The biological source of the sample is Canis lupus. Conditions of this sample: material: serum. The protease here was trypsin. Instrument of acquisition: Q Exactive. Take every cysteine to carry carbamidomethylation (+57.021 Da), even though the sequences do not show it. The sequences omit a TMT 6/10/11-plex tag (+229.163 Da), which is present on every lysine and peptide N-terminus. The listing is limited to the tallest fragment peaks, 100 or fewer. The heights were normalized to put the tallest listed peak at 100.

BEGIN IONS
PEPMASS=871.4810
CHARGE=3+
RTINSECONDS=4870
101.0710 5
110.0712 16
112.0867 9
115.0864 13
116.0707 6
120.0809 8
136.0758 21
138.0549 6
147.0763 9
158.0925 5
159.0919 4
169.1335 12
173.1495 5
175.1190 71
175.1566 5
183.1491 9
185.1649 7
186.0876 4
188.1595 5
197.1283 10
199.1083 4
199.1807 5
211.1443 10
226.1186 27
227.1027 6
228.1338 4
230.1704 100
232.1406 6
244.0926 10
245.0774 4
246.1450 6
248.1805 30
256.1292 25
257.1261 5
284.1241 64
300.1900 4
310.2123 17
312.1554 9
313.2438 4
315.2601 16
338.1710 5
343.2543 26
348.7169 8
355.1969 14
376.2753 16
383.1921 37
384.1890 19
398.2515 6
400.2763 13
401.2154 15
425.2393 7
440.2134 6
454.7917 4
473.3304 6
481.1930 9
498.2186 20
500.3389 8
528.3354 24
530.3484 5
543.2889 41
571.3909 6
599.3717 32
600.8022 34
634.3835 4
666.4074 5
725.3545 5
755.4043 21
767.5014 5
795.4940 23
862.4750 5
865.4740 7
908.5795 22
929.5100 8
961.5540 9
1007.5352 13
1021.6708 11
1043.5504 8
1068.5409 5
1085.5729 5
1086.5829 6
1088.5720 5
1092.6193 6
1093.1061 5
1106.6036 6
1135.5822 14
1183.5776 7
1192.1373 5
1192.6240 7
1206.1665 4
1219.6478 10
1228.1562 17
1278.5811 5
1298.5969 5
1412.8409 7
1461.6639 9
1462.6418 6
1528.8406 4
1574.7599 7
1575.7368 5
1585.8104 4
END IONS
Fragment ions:
ion	m/z
y1 +R	175.1190
y3 +PE	401.2154
y7	755.4043
y10 +SSR	1085.5729
y10²⁺	543.2889
y11²⁺ +D	600.8022
y18²⁺	1007.5352
y21²⁺ +GQA	1135.5822
b1 +L	343.2543
b2 +G	400.2763
b3 +Q	528.3354
b4 +A	599.3717
b6 +PV	795.4940
b7 +L	908.5795
b8 +I	1021.6708
b11 +IYD	1412.8409
b15²⁺	929.5100
b19²⁺	1106.6036
y1-NH3	158.0925
y3-NH3	384.1890
y10-NH3	1068.5409
y11-NH3	1183.5776
y12-NH3	1298.5969
y13-NH3	1461.6639
y14-NH3	1574.7599
a1	315.2601
a3	500.3389
a6	767.5014
parent-H2O³⁺	865.4740
internal PV-CO	169.1335
internal IP-CO	183.1491
internal GQ	186.0876
internal PV	197.1283
internal PE-CO	199.1083
internal IP	211.1443
internal PE	227.1027
internal GQA	257.1261
internal PVL	310.2123
internal PSGI	355.1969
imm(Q)	101.0710
imm(R-NH3)	112.0867
imm(Y)	136.0758
cleaved tag	230.1704
y10+i	1086.5829
Proposed peptides:
1. LGQAPVLIIYDDSSRPSGIPER: 99%
Formula: C113[13C]4H191N30[15N]O36; Bond coverage: 12 of 21; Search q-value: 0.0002; Protein: Immunoglobulin V-set domain-containing protein (A0A8C0RQ85); Position in protein: 58-79; Neutral mass: 2611.421 Da